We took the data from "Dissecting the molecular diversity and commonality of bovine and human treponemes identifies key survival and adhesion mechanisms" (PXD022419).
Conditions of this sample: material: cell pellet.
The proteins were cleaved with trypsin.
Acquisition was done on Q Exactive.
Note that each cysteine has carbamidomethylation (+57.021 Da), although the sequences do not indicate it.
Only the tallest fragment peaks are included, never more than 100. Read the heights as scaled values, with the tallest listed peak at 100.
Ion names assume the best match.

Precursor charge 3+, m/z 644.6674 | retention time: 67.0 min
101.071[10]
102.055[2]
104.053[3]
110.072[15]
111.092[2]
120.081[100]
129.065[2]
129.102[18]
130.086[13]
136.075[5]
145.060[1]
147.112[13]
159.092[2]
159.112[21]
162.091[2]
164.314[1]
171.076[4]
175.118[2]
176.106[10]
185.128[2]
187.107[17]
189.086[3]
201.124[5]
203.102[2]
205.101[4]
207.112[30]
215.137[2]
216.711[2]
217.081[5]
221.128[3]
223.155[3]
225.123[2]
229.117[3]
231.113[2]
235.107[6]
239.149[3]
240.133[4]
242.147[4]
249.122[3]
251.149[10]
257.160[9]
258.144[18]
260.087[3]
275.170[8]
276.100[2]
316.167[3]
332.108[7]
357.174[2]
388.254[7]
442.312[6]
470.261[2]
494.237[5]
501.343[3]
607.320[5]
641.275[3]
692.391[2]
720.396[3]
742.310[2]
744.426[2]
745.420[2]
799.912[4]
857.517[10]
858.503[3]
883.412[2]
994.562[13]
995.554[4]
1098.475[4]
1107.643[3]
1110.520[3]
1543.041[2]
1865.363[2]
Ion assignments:
147.112 → y1 +K
275.170 → y2 +Q
388.254 → y3 +L
501.343 → y4 +I
744.426 → y6 +QD
857.517 → y7 +I
994.562 → y8 +H
1107.643 → y9 +L
799.912 → y14++
187.107 → b2 +VS
129.102 → y1-H2O
130.086 → y1-NH3
257.160 → y2-H2O
258.144 → y2-NH3
316.167 → b3-H2O
159.112 → a2
145.060 → internal SG
189.086 → internal TD-CO
201.124 → internal DI-CO
207.112 → internal SF-CO
217.081 → internal TD
221.128 → internal FT-CO
223.155 → internal LH-CO
229.117 → internal DI
231.113 → internal FT-H2O
235.107 → internal SF
242.147 → internal IQ
249.122 → internal FT
251.149 → internal LH
260.087 → internal DSG
276.100 → internal SGM
357.174 → internal IQD
470.261 → internal IQDI
494.237 → internal HIQD
101.071 → imm Q
104.053 → imm M
110.072 → imm H
120.081 → imm F
Possible peptides:
1) VSFTDSGMLHIQDILQK (high)
Modified residues: none
Formula: C85H138N22O27S
Bond coverage: 10 of 16
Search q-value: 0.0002
Observed mass: 1930.980 Da